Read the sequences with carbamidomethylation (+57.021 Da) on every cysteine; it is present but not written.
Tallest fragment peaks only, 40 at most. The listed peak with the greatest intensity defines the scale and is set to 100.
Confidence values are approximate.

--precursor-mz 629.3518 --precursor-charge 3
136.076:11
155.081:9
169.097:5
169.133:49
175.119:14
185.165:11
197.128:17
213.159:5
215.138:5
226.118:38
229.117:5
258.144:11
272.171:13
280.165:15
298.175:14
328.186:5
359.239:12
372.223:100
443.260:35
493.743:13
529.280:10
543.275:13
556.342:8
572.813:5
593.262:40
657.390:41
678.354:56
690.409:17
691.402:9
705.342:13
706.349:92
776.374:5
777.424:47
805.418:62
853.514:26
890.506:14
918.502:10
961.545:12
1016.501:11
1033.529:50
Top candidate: RYESGIVLDPVTIAPQK (confidence 99%)
Modifications: none
Molecular formula: C85H140N22O26
Theoretical neutral mass: 1885.0309 Da
Precursor error: +1.4 ppm
Share of listed intensity explained: 84%
Neutral mass: 1885.034 Da
Order taken from the database: R1-G5, P10-V11, P15-K17
Labelled peaks:
Y immonium 136.076
int. AP 169.097
int. PV-CO 169.133
int. IV-CO 185.165
int. PV 197.128
int. IV 213.159
int. TI 215.138
int. PQ 226.118
int. LD 229.117
y2-NH3 258.144
int. PVT-H2O 280.165
int. PVT 298.175
int. VLD 328.186
y3 372.223
y4 443.260
y5 556.342
b5 593.262
y6 657.390
a6 678.354
b6 706.349
a7 777.424
b7 805.418
y8 853.514
a8 890.506
b8 918.502
b9-NH3 1016.501
b9 1033.529

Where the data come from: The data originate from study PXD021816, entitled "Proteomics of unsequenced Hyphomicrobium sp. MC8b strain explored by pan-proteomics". The sample is from Hyphomicrobium sp. MC8b. Cell pellets lysed in LDS buffer with bead beating; short SDS-PAGE, single gel band in-gel trypsin digestion; nanoLC C18 90-min gradient on Q Exactive HF, Top20 data-dependent HCD, label-free quantification. Experimental condition: strain: MC8b; material: cells; medium: mineral minimal medium; time: exponential phase; genome: PRJEB40967. The sample was digested using trypsin. Spectra were acquired on Q Exactive HF.